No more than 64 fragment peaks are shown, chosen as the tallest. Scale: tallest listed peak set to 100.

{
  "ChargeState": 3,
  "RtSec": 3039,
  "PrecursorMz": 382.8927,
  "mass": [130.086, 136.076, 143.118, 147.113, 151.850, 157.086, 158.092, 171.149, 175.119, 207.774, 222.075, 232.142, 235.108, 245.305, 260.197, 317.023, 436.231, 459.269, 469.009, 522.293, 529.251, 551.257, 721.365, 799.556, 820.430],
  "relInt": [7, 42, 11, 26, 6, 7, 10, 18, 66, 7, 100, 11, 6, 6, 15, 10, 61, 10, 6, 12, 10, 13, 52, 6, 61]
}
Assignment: VVKVGIN[Deamidated]GFGR - 99%
PTMs: deamidation on N7; Molecular formula: C52H87N15O14; Mass error: +0.5 ppm; Explained intensity: 50%; Bonds covered: 6 of 10; Order not shown by the fragments: V1-K3, G5-I6, G8-F9
Marked peaks: 175.119 = y1, 436.231 = y4, 820.430 = y8, 721.365 = y7, 171.149 = a2, 551.257 = y5, 232.142 = y2, 158.092 = y1-17

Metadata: Digest: trypsin. Instrument of acquisition: Q Exactive.